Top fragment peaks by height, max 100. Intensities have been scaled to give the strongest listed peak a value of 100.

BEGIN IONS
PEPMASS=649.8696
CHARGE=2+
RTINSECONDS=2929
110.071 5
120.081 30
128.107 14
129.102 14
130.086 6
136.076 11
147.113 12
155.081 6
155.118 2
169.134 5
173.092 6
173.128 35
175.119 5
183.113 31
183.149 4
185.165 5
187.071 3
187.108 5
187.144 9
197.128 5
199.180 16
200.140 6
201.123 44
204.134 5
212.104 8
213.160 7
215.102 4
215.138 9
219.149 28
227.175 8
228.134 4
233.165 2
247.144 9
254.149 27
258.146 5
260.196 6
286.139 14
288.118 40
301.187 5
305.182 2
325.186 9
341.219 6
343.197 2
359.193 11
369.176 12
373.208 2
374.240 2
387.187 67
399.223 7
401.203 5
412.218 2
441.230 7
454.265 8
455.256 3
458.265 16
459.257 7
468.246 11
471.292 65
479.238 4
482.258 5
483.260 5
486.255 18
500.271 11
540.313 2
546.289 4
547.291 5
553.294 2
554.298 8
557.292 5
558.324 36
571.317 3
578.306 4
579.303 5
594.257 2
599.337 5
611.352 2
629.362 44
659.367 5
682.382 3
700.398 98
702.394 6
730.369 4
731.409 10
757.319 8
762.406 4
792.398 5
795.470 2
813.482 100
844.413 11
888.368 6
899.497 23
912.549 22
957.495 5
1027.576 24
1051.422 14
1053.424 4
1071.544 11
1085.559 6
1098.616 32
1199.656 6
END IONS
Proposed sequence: VTADVIAASPNLK, high
Modified residues: none; Formula: C57H99N15O19; Intensity explained: 68%; Backbone bonds with an ion: 12 of 12; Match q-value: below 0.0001; Observed mass: 1297.725 Da; Order taken from the database: none
What each peak is: 129.102 is y1-H2O, 130.086 is y1-NH3, 147.113 is y1, 155.081 is int TA-H2O, 173.092 is int TA, 173.128 is a2, 183.113 is b2-H2O, 185.165 is int VI-CO, 187.071 is int AD, 187.108 is int DV-CO, 200.140 is int NL-CO, 201.123 is b2, 212.104 is int PN, 213.160 is int VI, 215.102 is int DV, 228.134 is int NL, 254.149 is b3-H2O, 260.196 is y2, 286.139 is int ADV, 288.118 is int TAD, 325.186 is int PNL, 343.197 is int IAAS, 359.193 is a4, 369.176 is b4-H2O, 374.240 is y3, 387.187 is b4, 399.223 is int ADVI, 412.218 is int SPNL, 454.265 is y4-NH3, 468.246 is b5-H2O, 471.292 is y4, 486.255 is b5, 540.313 is y5-H2O, 558.324 is y5, 599.337 is b6, 611.352 is y6-H2O, 629.362 is y6, 682.382 is y7-H2O, 700.398 is y7, 795.470 is y8-H2O, 813.482 is y8, 912.549 is y9, 1027.576 is y10, 1098.616 is y11, 1199.656 is y12

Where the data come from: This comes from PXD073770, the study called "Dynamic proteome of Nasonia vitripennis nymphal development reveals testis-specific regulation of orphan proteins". Origin (species): Nasonia vitripennis. The peptides come from proteins digested with trypsin. The mass spectrometer was Q Exactive HF.